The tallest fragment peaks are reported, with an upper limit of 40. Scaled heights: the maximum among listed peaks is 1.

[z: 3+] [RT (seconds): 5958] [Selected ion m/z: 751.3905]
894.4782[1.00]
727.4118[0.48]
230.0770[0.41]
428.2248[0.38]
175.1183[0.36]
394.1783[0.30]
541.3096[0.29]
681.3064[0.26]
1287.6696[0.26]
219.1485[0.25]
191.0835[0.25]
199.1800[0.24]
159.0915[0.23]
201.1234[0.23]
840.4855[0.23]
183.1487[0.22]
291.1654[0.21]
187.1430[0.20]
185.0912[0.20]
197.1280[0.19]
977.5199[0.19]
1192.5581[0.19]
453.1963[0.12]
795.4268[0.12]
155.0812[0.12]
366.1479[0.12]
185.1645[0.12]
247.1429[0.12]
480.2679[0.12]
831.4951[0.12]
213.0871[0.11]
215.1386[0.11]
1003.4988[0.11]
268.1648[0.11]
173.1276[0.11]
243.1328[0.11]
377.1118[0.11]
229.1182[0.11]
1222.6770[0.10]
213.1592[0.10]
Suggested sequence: VFM[Oxidation]APPEELDGPLLSVIHSGK, probable
Chemical formula: C102H162N24O31S
Calculated mass: 2251.1559 Da
Precursor error: -2.7 ppm
Matched intensity: 58%
Cleavages seen: 9 of 20
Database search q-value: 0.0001
Organism: Phaeocystis antarctica
Residues whose order the peaks leave open: V1-F2, P5-L9, D10-L13, S15-V16, S19-K21
Annotated peaks:
| m/z | ion |
|---|---|
| 291.17 | y3 |
| 428.22 | y4 |
| 541.31 | y5 |
| 727.41 | y7 |
| 840.49 | y8 |
| 1222.68 | y12 |
| 894.48 | y17^2 |
| 247.14 | b2 |
| 394.18 | b3 |
| 219.15 | a2 |
| 155.08 | internal GP |
| 173.13 | internal LS-CO |
| 185.16 | internal VI-CO |
| 201.12 | internal LS |
| 213.16 | internal VI |
| 215.14 | internal EL-CO |
| 229.12 | internal LD |
| 243.13 | internal EL |
| 268.16 | internal GPL |
| 366.15 | internal FM[Oxidation]A |
| 453.20 | internal PPEE |
| 681.31 | internal PPEELD |

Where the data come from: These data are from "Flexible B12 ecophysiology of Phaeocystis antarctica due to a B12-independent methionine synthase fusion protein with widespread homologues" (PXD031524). The sample material stems from Phaeocystis antarctica. The study examines how the Antarctic haptophyte Phaeocystis antarctica responds to a matrix of iron and vitamin B12 conditions, testing whether it requires B12. Cultures were analysed by label-free shotgun proteomics with proteogenomics, which detected a B12-independent methionine synthase fusion protein (MetE-fusion). Proteins were digested with trypsin. Instrument used: Q Exactive.